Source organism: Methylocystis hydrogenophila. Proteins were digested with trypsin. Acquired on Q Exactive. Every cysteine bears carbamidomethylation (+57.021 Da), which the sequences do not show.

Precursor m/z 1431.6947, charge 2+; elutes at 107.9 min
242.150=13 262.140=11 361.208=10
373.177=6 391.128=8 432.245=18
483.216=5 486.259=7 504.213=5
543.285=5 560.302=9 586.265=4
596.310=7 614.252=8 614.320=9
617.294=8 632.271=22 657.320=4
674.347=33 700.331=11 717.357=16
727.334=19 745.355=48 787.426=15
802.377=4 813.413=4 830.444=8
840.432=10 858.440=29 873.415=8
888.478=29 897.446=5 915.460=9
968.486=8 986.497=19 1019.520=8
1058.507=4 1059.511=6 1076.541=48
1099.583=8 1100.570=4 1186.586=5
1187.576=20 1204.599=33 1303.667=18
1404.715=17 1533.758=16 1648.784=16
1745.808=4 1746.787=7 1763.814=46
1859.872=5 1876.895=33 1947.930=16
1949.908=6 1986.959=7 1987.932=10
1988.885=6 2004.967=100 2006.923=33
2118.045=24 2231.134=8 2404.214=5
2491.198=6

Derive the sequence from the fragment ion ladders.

The precursor ion at m/z 1431.6947 carries charge 2+, so its neutral mass is 2861.375 Da.

y ladder from the C-terminus, baseline water + proton = 19.018:
y2 262.140: +243.122 = a mass that would fit D + K, or R + S
y3 361.208: +99.068 = V
y4 432.245: +71.037 = A
y5 560.302: +128.057 = Q
y6 674.347: +114.045 = N
y7 787.426: +113.079 = L/I
y8 888.478: +101.052 = T
y9 1019.520: +131.042 = M
y10 1076.541: +57.021 = G
y11 1204.599: +128.058 = Q
y12 1303.667: +99.068 = V
y13 1404.715: +101.048 = T
y14 1533.758: +129.043 = E
y15 1648.784: +115.026 = D
y16 1763.814: +115.030 = D
y17 1876.895: +113.081 = L/I
y18 1947.930: +71.035 = A
y19 2004.967: +57.037 = G
y20 2118.045: +113.078 = L/I
y21 2231.134: +113.089 = L/I
From the last y ion to the whole peptide (MH+): 631.25 = a gap, left open

Reading the b ions from the N-terminus, with a proton (1.007) as the start:
b(n) 242.150: +241.143 = a mass that would fit L/I + Q
b(n) 632.271: +390.121 = a gap, left open
b(n) 745.355: +113.084 = L/I
b(n) 858.440: +113.085 = L/I
b(n) 915.460: +57.020 = G
b(n) 986.497: +71.037 = A
b(n) 1099.583: +113.086 = L/I

These steps get as far as <241.143><390.121>LLGALDDETVQGMTLNQAV<243.122>, leaving the gaps open. Any L could be I.

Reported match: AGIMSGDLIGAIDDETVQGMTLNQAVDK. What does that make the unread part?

AGI weighs 241.143, for the gap of 241.143.
MSGD weighs 390.121, for the gap of 390.121.
DK weighs 243.122, for the gap of 243.122.
The peptide's calculated mass is 2861.379 Da.

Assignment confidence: 99%
What each peak is: 242.150 is b3 | 262.140 is y2 | 361.208 is y3 | 391.128 is MSGD internal | 432.245 is y4 | 560.302 is y5 | 632.271 is b7 | 657.320 is y6-NH3 | 674.347 is y6 | 717.357 is a8 | 745.355 is b8 | 787.426 is y7 | 830.444 is a9 | 840.432 is b9-H2O | 858.440 is b9 | 888.478 is y8 | 897.446 is b10-H2O | 915.460 is b10 | 968.486 is b11-H2O | 986.497 is b11 | 1019.520 is y9 | 1076.541 is y10 | 1099.583 is b12 | 1186.586 is y11-H2O | 1187.576 is y11-NH3 | 1204.599 is y11 | 1303.667 is y12 | 1404.715 is y13 | 1533.758 is y14 | 1648.784 is y15 | 1745.808 is y16-H2O | 1746.787 is y16-NH3 | 1763.814 is y16 | 1859.872 is y17-NH3 | 1876.895 is y17 | 1947.930 is y18 | 1986.959 is y19-H2O | 1987.932 is y19-NH3 | 2004.967 is y19 | 2118.045 is y20 | 2231.134 is y21